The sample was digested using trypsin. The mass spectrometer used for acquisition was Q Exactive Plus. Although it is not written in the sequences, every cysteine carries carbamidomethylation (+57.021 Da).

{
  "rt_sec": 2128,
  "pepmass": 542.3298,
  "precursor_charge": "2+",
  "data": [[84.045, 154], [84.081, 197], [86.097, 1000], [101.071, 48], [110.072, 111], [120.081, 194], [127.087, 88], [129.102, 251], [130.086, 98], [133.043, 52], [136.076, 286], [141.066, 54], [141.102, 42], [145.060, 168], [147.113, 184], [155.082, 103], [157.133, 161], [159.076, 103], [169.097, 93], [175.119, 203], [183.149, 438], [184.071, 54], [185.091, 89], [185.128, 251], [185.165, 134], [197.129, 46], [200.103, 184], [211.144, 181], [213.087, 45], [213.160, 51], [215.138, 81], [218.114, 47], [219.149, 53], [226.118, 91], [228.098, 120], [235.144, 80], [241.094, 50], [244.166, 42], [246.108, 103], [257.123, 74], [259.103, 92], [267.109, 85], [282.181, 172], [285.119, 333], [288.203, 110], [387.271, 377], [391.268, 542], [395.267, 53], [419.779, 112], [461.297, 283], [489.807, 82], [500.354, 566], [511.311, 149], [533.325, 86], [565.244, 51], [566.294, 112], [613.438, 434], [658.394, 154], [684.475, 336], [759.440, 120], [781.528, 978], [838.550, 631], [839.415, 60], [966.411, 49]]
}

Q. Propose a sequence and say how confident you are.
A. SGTGPALLVIR (prob. 99%)

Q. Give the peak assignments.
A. 175.119 = y1, 288.203 = y2, 387.271 = y3, 500.354 = y4, 613.438 = y5, 684.475 = y6, 781.528 = y7, 391.268 = y7++, 838.550 = y8, 419.779 = y8++, 145.060 = b2, 246.108 = b3, 461.297 = y9-H2O++, 489.807 = y10-H2O++, 228.098 = b3-H2O, 285.119 = b4-H2O, 566.294 = b7-H2O, 218.114 = a3, 533.325 = p-H2O++, 127.087 = int. GP-CO, 141.066 = int. GT-H2O, 141.102 = int. PA-CO, 155.082 = int. GP, 157.133 = int. AL-CO, 159.076 = int. GT, 169.097 = int. PA, 185.128 = int. AL, 185.165 = int. LV-CO, 213.160 = int. LV, 226.118 = int. GPA, 282.181 = int. PAL, 395.267 = int. PALL, 86.097 = imm. L/I

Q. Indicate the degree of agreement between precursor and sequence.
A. Expected m/z 542.3297; deviation +0.2 ppm.

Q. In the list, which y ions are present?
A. y1, y2, y3, y4, y5, y6, y7 and y8.

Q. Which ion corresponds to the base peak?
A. m/z 86.097 = imm. L/I; the immonium ion of leucine or isoleucine.

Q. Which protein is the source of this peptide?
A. Vitellogenin (NEZAVI_LOCUS339, A0A9P0E0R0), residues 548 to 558.